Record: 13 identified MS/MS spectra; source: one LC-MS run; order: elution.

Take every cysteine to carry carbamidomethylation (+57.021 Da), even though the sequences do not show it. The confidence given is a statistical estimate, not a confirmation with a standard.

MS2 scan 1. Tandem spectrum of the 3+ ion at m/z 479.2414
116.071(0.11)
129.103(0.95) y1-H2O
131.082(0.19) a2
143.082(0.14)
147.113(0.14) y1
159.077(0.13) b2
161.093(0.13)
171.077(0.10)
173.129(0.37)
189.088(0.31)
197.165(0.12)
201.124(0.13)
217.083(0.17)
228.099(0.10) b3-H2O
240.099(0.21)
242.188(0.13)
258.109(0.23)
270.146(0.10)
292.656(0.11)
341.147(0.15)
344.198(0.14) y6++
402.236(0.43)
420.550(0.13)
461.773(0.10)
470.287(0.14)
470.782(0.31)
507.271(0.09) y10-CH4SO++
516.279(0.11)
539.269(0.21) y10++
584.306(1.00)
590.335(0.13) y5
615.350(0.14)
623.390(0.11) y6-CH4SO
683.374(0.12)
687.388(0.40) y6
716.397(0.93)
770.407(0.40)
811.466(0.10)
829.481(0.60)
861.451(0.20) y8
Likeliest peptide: ASSLSESSPPKAM(+15.99)K
Reliability: probable, 90%
Mods: oxidation on M13 | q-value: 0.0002 | Measured neutral mass: 1434.702 Da

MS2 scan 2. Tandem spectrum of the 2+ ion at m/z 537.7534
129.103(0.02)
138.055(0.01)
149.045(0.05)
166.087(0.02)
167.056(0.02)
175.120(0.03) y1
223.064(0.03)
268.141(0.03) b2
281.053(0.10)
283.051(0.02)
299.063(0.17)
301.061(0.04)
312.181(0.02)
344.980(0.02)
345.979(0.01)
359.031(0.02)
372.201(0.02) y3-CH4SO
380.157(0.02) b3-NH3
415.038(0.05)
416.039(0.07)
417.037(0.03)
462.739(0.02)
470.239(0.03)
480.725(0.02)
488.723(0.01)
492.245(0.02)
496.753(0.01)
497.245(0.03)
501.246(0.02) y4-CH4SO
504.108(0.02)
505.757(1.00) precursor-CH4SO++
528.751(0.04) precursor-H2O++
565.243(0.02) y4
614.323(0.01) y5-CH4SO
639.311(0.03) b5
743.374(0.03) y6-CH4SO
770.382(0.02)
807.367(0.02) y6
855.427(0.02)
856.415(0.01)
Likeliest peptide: (-17.03)-QREIEM(+15.99)NR
Reliability: probable, 90%
Mods: cyclisation to pyroglutamate on the N-terminus and oxidation on M6 | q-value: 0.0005 | Measured neutral mass: 1073.492 Da

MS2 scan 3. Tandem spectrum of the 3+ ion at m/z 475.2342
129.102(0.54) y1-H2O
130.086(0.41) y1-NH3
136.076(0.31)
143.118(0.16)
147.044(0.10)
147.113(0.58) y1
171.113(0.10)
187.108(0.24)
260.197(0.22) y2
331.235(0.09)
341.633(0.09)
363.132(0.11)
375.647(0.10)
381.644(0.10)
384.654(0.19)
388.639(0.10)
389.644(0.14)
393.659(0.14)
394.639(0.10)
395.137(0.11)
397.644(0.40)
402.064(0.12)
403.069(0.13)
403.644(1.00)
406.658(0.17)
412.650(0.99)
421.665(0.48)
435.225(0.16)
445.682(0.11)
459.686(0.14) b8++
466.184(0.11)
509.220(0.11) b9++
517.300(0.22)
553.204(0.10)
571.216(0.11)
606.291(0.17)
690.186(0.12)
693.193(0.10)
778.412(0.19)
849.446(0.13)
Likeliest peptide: SSKDM(+15.99)ESHVFLK
Reliability: probable, 90%
Mods: oxidation on M5 | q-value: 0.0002 | Measured neutral mass: 1422.681 Da

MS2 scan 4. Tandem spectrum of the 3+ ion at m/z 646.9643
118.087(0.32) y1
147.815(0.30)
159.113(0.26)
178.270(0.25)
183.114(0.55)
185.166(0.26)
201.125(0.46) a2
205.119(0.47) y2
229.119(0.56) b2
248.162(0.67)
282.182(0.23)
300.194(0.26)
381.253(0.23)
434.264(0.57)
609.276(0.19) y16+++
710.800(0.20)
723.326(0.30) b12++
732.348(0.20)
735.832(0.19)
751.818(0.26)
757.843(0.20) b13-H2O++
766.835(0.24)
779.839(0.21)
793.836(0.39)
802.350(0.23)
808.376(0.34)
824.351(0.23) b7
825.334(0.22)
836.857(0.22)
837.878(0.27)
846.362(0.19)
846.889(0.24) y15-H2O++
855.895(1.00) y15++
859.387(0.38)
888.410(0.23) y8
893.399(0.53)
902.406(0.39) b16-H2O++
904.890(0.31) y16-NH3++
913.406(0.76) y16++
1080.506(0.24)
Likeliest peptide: LDSDQQHNLQEHSTTSV
Reliability: confident, 99%
Mods: none | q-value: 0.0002 | Measured neutral mass: 1937.871 Da

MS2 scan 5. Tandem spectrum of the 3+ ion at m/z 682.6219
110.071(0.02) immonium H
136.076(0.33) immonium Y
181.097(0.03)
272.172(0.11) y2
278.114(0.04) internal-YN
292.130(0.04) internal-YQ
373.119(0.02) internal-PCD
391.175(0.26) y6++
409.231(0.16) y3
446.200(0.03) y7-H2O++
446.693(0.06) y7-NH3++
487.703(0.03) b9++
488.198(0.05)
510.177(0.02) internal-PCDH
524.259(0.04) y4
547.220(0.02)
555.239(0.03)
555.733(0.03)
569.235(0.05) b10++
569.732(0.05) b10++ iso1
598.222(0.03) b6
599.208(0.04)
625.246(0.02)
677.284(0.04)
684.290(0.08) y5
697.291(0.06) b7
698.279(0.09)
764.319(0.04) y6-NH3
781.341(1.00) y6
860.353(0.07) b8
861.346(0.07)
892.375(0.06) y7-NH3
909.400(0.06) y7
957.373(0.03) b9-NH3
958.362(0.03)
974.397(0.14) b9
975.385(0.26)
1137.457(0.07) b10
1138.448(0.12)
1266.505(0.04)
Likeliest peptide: DGSSNHVYNYQPCDHPR
Reliability: confident, 99%
Mods: only the fixed ones | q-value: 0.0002 | Measured neutral mass: 2044.844 Da

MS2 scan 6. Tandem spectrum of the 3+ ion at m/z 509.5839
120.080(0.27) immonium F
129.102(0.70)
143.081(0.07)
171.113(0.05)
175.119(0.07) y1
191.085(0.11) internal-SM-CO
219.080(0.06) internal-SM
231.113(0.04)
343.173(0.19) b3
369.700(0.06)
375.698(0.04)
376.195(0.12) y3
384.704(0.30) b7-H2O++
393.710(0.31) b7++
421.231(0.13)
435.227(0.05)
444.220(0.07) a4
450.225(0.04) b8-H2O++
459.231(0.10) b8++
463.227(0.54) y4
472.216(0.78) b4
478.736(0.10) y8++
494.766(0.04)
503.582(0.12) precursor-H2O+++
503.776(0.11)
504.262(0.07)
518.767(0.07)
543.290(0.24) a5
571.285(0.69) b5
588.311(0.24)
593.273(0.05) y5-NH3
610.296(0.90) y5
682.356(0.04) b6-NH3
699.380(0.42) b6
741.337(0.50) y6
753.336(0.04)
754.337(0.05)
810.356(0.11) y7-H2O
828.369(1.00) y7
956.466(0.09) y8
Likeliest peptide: RADEVKSMFSSNR
Reliability: confident, 99%
Mods: none | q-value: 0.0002 | Measured neutral mass: 1525.730 Da

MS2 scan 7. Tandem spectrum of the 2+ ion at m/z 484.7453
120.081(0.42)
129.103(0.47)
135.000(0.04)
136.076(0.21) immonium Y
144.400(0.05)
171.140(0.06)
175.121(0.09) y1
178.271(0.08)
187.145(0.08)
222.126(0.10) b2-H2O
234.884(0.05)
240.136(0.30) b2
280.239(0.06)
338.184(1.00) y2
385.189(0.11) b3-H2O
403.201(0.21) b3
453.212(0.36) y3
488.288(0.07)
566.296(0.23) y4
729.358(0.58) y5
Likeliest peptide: (-17.03)-QKYLDYR
Reliability: confident, 99%
Mods: cyclisation to pyroglutamate on the N-terminus | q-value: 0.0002 | Measured neutral mass: 967.476 Da

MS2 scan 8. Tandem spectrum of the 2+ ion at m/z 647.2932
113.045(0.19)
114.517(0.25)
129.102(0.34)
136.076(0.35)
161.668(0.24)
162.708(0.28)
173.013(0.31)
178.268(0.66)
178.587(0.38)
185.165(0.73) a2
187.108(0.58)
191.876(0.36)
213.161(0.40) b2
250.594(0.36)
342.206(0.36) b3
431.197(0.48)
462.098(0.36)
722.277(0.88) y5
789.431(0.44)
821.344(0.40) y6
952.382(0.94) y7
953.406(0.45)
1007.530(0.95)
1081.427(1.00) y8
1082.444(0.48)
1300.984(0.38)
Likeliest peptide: VLEMVEECER
Reliability: probable, 90%
Mods: only the fixed ones | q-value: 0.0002 | Measured neutral mass: 1292.572 Da

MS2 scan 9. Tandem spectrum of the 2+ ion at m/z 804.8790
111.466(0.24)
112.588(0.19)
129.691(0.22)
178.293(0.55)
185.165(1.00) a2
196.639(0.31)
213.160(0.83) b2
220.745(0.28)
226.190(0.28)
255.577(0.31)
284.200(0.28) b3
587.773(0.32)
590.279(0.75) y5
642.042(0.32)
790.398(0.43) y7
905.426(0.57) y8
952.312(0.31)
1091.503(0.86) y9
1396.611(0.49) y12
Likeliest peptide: IVASM(+15.99)WDSLGEEQK
Reliability: probable, 90%
Mods: oxidation on M5 | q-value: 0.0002 | Measured neutral mass: 1607.743 Da

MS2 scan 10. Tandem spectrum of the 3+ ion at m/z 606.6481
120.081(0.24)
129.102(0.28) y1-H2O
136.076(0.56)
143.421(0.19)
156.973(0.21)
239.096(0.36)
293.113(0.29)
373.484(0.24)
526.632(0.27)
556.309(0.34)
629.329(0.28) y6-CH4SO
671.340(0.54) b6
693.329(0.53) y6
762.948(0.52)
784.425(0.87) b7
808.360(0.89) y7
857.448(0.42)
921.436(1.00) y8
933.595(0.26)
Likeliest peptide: DLKAENLLLDGDM(+15.99)NIK
Reliability: probable, 90%
Mods: oxidation on M13 | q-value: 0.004 | Measured neutral mass: 1816.922 Da

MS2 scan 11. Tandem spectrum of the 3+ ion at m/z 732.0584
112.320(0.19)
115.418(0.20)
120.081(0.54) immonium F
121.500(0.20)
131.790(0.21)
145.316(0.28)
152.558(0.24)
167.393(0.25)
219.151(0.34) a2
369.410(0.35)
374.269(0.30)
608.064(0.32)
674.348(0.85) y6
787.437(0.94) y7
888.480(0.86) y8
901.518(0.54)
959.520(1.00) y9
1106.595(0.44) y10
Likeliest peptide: VFM(+15.99)KPGLPTTFATLDIDGVR
Reliability: probable, 90%
Mods: oxidation on M3 | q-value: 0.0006 | Measured neutral mass: 2193.153 Da

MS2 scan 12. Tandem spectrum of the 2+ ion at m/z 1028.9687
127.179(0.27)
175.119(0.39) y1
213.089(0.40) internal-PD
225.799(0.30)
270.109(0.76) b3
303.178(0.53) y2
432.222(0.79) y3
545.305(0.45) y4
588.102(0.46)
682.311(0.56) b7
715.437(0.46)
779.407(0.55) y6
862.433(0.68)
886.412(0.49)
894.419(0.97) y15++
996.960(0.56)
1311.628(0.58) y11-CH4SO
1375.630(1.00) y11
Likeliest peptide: GPDPDSLSSQFM(+15.99)AYIEQR
Reliability: probable, 90%
Mods: oxidation on M12 | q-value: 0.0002 | Measured neutral mass: 2055.923 Da

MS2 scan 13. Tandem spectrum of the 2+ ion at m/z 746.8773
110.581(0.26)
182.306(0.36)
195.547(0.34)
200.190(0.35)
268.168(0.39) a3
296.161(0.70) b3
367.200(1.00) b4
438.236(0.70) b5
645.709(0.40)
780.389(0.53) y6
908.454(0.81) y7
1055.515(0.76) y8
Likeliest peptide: (-17.03)-QLAAAFQEEFTVR
Reliability: probable, 90%
Mods: cyclisation to pyroglutamate on the N-terminus | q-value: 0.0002 | Measured neutral mass: 1491.740 Da

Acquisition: Material from Homo sapiens was analysed. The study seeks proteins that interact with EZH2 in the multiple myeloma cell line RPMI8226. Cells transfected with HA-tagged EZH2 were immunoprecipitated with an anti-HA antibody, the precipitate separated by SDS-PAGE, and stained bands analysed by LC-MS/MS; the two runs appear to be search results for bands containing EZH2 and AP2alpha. Anti-HA immunoprecipitation from HA-EZH2-transfected RPMI8226 cells; SDS-PAGE, Coomassie-stained bands excised, reduced/alkylated, trypsin digested; nano-LC-MS/MS on LTQ Orbitrap with 1100 HPLC. The sample: strain: RPMI8226; material: myeloma cell line immunoprecipitate; genotype: transfected with HA-EZH2 plasmid; treatment: anti-HA immunoprecipitation (bait HA-EZH2); extract: anti-HA immunoprecipitate, SDS-PAGE gel band, trypsin digest. Proteolysis was carried out with trypsin. MS/MS on LTQ Orbitrap, fragmentation by HCD.